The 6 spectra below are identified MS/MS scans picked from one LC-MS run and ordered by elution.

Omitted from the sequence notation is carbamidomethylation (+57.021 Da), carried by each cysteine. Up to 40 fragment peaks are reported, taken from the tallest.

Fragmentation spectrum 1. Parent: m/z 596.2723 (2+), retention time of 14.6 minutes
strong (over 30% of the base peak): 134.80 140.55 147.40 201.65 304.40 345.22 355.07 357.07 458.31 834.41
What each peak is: 345.22: y3 +RGL; 458.31: y4 +I; 834.41: y7 +SCE
Ranked matches:
1. ENNSCEIRGL (confidence 0.90)
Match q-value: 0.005
Measured neutral mass: 1190.530 Da
Stretches of unproven order: E1-N3, S4-E6, R8-L10

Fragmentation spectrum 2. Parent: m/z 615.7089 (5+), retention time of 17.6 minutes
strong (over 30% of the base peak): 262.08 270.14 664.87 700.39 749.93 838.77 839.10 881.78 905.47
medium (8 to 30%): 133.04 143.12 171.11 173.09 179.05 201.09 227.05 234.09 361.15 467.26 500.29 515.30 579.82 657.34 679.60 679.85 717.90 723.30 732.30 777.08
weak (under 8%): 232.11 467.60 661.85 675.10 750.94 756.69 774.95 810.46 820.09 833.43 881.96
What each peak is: 515.30: y9++; 579.82: y10++ +E; 664.87: y12++ +GL; 700.39: y13++ +A; 467.26: y13+++; 749.93: y14++ +V; 500.29: y14+++; 777.08: y21+++; 838.77: y23+++ +GQ; 881.78: y24+++ +E; 905.47: y25+++ +A; 262.08: b2 +TC; 361.15: b3 +V; 732.30: b13++; 723.30: b13-H2O++; 234.09: a2; 143.12: VA-CO internal; 171.11: VA internal; 173.09: AE-CO internal; 201.09: AE internal; 133.04: imm. C(cam); 839.10: y23+++ 13C
Ranked matches:
1. TCVAEGQCQRGSEIVAGLEKMPARRASL (confidence 0.90)
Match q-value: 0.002
Measured neutral mass: 3073.508 Da
Stretches of unproven order: T1-C2, G6-Q7, C8-E13, G17-L18, K20-L28

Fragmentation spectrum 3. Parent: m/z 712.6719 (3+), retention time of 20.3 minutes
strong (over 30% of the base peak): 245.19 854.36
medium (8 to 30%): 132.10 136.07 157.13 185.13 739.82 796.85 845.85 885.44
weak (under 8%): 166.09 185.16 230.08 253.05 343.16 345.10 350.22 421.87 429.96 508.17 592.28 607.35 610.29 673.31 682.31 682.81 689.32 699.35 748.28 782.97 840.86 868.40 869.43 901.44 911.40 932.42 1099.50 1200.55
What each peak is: 132.10: y1 +L; 245.19: y2 +L; 350.22: b3 +IVH; 1099.50: b9; 1200.55: b10 +T; 682.31: b11++ +Y; 739.82: b12++ +D; 796.85: b13++ +N; 854.36: b14++ +D; 673.31: b11-H2O++; 845.85: b14-NH3++; 185.16: a2; 157.13: IA-CO internal; 185.13: IA internal; 230.08: DN internal; 343.16: NDI internal; 345.10: DND internal; 508.17: YDND internal; 136.07: imm. Y; 682.81: b11++ 13C
Ranked matches:
1. IVHKEFDDDTYDNDIALL (confidence 0.99)
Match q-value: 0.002
Measured neutral mass: 2134.994 Da
Stretches of unproven order: I1-H3, K4-D9, I15-A16

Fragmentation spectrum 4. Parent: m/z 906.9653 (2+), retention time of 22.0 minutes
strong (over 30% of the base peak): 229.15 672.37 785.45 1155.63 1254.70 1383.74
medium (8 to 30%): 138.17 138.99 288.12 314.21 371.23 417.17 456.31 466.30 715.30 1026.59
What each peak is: 229.15: y2 +PL; 672.37: y6; 785.45: y7 +L; 1026.59: y9 +QL; 1155.63: y10 +E; 1254.70: y11 +V; 1383.74: y12 +E; 288.12: ASE internal; 314.21: LLS internal
Ranked matches:
1. AASEAEVEQLLSERAPL (confidence 0.90)
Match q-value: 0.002
Measured neutral mass: 1811.916 Da
Stretches of unproven order: A1-A5, Q9-L10, S12-A15, P16-L17

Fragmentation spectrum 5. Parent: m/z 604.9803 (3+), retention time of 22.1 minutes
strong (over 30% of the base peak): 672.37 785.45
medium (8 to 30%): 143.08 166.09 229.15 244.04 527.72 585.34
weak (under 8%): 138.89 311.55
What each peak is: 229.15: y2 +PL; 585.34: y5 +ERA; 672.37: y6 +S; 785.45: y7 +L; 143.08: b2 +AA
Ranked matches:
1. AASEAEVEQLLSERAPL (confidence 0.90)
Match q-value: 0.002
Measured neutral mass: 1811.919 Da
Stretches of unproven order: S3-L10, E13-A15, P16-L17

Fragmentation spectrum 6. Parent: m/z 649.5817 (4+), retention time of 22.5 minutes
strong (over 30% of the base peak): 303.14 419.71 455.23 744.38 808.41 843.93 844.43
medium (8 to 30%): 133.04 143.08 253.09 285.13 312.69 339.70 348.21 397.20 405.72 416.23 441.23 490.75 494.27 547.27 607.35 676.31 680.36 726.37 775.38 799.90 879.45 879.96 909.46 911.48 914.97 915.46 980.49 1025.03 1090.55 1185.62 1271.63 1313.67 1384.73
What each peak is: 303.14: y2 +HF; 416.23: y3 +I; 547.27: y4 +M; 676.31: y5 +E; 775.38: y6 +V; 744.38: y12++; 808.41: y13++ +Q; 843.93: y14++ +A; 879.45: y15++ +A; 914.97: y16++ +A; 494.27: b4; 607.35: b5 +L; 419.71: b7++ +CA; 909.46: b8 +A; 455.23: b8++; 980.49: b9 +A; 490.75: b9++; 1025.03: b18++; 1090.55: b19++ +M; 285.13: y2-H2O; 799.90: y13-NH3++; 143.08: AA internal; 253.09: HD internal; 133.04: imm. C(cam); 844.43: y14++ 13C; 879.96: y15++ 13C
Ranked matches:
1. LKHDLCAAAQENTRVIVEMIHF (confidence 0.99)
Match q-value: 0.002
Measured neutral mass: 2594.298 Da
Stretches of unproven order: L1-D4, E11-I16, H21-F22

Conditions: Proteins were subjected to digestion with chymotrypsin. The fragmentation method was HCD, and the measurements were made on Q Exactive.